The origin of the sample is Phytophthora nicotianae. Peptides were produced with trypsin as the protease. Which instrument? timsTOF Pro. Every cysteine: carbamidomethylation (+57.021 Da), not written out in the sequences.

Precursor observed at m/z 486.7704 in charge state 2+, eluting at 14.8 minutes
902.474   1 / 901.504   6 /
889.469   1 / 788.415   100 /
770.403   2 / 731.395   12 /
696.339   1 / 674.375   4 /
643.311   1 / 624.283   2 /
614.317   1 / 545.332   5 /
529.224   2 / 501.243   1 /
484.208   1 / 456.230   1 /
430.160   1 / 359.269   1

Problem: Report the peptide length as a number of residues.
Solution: A total of 10 residues.

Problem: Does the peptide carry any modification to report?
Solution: Negative.

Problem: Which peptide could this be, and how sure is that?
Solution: ALGGEGEVLK
Confidence in the match: secure

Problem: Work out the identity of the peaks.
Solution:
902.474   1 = ? / 901.504   6 = y9 /
889.469   1 = ? / 788.415   100 = y8 /
770.403   2 = y8-H2O / 731.395   12 = y7 /
696.339   1 = ? / 674.375   4 = y6 /
643.311   1 = ? / 624.283   2 = ? /
614.317   1 = ? / 545.332   5 = y5 /
529.224   2 = ? / 501.243   1 = ? /
484.208   1 = ? / 456.230   1 = ? /
430.160   1 = ? / 359.269   1 = y3

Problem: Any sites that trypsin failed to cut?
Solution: Count: 0.

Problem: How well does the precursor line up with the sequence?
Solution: theoretical_mz=486.7717; error=-2.6 ppm.

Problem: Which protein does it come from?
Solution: Succinate--CoA ligase [ADP-forming] subunit beta, mitochondrial (L914_20686, W2HVT8), residues 201 to 210; number of other genes with the same peptide: 1.

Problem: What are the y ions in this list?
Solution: y3, y5, y6, y7, y8 and y9.